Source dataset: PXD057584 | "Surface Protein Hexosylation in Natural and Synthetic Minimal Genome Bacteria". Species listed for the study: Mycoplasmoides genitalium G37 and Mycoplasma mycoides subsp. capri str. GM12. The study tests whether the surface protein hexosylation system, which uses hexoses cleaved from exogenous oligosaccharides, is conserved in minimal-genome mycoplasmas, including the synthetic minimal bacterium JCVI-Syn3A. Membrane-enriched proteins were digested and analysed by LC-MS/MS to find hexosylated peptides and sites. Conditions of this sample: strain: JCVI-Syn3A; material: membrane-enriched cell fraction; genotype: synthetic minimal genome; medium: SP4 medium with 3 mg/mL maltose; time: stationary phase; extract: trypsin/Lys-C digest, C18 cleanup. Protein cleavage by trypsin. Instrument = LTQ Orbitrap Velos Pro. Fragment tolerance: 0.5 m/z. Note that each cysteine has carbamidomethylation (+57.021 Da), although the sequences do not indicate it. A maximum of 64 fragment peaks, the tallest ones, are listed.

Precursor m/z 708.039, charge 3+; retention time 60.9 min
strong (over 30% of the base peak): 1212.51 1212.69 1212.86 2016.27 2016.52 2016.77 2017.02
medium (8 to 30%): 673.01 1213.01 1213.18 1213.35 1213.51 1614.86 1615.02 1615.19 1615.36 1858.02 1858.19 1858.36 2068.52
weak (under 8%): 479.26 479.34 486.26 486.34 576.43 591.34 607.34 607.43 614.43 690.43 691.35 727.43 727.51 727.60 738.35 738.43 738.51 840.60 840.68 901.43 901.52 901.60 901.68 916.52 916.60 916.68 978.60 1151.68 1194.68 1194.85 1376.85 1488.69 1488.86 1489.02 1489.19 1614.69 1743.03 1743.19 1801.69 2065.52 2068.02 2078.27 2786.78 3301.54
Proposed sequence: TYDKPEYEQQIIKPIEK - good
Mods: none
Protein match: DNA polymerase III PolC-type (polC, A0AAE2JTT5)
Protein positions: 178-194
Observed mass: 2121.095 Da
Annotation: y4 at 486.34 | y6 at 727.60 | y7 at 840.60 | y13 at 1615.02 | y14 at 1743.19 | y15 at 1858.19